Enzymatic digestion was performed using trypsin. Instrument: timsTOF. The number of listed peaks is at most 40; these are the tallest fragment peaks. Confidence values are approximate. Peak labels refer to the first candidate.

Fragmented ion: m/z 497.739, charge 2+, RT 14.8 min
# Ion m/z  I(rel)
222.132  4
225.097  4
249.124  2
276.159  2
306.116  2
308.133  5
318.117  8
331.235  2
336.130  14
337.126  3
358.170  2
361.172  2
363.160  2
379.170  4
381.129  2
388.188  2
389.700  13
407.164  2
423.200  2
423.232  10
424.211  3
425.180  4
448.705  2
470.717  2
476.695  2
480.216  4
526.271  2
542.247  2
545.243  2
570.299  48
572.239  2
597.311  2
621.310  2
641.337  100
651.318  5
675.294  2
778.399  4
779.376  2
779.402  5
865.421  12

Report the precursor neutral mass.
With 1.00728 as the proton mass, (m/z − 1.00728) × 2 = 993.463 Da.

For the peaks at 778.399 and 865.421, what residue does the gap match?
The interval measures 87.022 and matches serine (S), residue mass 87.032.

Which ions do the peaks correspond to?
mz,ion
423.232,y3
570.299,y4
641.337,y5
778.399,y6
389.700,y6 2+
865.421,y7
425.180,b4
572.239,b5
424.211,y7-H2O 2+
336.130,b3-H2O
407.164,b4-H2O
225.097,int. SH
249.124,int. FT

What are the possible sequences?
* ESHAFFTR - 0.99

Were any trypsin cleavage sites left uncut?
The peptide contains none.

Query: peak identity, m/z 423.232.
m/z 423.232, ion y3, the last 3 residues (FTR), charge 1+.